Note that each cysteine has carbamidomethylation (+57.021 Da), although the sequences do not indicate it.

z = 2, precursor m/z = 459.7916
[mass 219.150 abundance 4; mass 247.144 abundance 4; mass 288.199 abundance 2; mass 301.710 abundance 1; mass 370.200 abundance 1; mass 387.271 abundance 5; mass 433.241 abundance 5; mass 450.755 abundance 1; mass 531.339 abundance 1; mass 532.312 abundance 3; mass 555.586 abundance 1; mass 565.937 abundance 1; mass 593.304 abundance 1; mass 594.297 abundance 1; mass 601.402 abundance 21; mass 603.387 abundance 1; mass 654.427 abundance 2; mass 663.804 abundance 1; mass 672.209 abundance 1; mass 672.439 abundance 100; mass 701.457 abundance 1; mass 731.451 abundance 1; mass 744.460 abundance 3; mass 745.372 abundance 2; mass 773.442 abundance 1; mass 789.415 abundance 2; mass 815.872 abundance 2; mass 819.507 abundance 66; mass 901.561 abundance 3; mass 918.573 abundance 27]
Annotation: 288.199 y2 +LR, 387.271 y3 +V, 601.402 y4 +K(hib), 672.439 y5 +A, 819.507 y6 +F, 247.144 b2 +VF, 532.312 b4 +AK(hib), 744.460 b6 +VL, 219.150 a2, 918.573 precursor, 433.241 internal FAK(hib)
What it could be:
#1 VFAK(hib)VLR	high
Elemental formula: C44H75N11O10 | Intensity explained: 90% | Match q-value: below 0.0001 | Measured neutral mass: 917.569 Da

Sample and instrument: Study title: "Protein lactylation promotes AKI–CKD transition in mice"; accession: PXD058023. The sample was taken from Mus musculus. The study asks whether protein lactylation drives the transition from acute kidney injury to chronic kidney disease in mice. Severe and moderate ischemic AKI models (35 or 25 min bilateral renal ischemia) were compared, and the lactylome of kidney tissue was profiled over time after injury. Conditions of this sample: material: kidney. Digest: trypsin. The spectra were recorded on timsTOF Pro. Processing: isotope clusters collapsed and converted to charge 1; other peaks left as measured.